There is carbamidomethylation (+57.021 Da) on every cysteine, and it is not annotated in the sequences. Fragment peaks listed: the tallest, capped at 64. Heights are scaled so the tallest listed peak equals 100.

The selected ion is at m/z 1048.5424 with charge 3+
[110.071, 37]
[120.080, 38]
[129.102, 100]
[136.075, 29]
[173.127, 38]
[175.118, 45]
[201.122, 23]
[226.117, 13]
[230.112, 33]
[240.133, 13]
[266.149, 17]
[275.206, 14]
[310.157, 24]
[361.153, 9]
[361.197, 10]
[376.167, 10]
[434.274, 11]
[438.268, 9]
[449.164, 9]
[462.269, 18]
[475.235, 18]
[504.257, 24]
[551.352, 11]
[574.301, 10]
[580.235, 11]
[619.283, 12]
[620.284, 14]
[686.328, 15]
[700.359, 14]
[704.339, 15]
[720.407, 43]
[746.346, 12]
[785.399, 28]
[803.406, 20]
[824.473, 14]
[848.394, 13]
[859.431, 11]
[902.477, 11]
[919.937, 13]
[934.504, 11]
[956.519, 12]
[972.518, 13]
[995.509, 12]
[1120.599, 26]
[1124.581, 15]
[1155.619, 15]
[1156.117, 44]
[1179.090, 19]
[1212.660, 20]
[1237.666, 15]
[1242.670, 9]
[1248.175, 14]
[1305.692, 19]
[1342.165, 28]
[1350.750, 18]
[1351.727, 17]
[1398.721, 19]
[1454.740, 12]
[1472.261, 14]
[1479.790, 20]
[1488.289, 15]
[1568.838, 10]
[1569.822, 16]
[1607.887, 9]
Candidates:
1. SIFGEDALANVSIEKPIHQ(+0.98)GPDAAVTGHIR - 65%
2. SIFGEDALAN(+0.98)VSIEKPIHQGPDAAVTGHIR - 20%
Localization is not certain.
Protein match: Coatomer subunit beta (COPB1, P53618)
Organism: Homo sapiens
Fragment matches under the best match: immonium H at 110.071, immonium F at 120.080, a(2) at 173.127, y(1) at 175.118, b(2) at 201.122, y(8) at 824.473, y(21)^2 at 1120.599, y(22)^2 at 1156.117, y(23)^2 at 1212.660, y(24)^2 at 1248.175, y(25)^2 at 1305.692, y(27)^2 at 1398.721, y(14)-H2O at 1454.740, y(28)^2 at 1472.261, y(15) at 1569.822

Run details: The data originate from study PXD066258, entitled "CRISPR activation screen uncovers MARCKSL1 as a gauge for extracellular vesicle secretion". The sample was prepared from Homo sapiens. Digestion: trypsin. These are HCD spectra.